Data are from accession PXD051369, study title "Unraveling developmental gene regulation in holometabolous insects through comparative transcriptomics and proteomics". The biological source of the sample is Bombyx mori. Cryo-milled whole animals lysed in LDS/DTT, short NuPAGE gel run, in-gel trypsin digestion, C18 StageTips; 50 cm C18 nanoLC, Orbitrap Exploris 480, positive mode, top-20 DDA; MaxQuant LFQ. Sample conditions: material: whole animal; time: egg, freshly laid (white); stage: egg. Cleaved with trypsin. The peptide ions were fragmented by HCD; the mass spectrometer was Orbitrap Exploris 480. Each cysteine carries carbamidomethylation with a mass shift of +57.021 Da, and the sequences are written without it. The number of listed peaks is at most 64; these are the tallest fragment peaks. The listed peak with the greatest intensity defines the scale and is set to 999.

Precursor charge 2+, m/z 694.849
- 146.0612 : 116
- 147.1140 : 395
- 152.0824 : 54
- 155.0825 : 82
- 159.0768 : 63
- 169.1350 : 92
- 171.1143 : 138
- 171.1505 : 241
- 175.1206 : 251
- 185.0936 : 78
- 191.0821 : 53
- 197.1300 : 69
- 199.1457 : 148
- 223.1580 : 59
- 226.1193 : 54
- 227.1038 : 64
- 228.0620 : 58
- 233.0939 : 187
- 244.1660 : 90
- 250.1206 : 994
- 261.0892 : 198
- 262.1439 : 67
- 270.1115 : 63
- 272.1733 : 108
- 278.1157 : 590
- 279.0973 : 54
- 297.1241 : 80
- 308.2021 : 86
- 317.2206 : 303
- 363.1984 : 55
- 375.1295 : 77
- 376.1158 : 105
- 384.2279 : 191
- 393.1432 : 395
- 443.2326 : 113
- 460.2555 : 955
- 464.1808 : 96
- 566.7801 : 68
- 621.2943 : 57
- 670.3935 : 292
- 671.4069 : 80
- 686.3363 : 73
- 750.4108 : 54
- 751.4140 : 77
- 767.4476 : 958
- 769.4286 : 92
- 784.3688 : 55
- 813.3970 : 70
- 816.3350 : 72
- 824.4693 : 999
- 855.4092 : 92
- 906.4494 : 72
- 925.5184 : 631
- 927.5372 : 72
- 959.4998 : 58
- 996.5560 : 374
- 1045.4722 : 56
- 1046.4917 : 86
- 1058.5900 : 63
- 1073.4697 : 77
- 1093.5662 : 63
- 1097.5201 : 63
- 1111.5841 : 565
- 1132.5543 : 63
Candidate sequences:
- NYDATGPPIPSTR - 0.99
Modifications: none | Elemental formula: C60H93N17O21 | Explained intensity: 68% | Bond coverage: 9 of 12 | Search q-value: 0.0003 | Source protein: Luciferin 4-monooxygenase (101747041, A0A8R1WI92) | Residues: 382-394
Ion assignments: internal GP (155.0825) | internal TG (159.0768) | y1 (175.1206) | internal PS (185.0936) | a2 (250.1206) | b2-NH3 (261.0892) | b2 (278.1157) | internal PPI (308.2021) | y3 (363.1984) | b3-H2O (375.1295) | b3-NH3 (376.1158) | y7++ (384.2279) | b3 (393.1432) | y4-NH3 (443.2326) | y4 (460.2555) | b4 (464.1808) | y6 (670.3935) | precursor-NH3++ (686.3363) | y7 (767.4476) | y8 (824.4693) | y9 (925.5184) | y10 (996.5560) | y11-H2O (1093.5662) | y11 (1111.5841)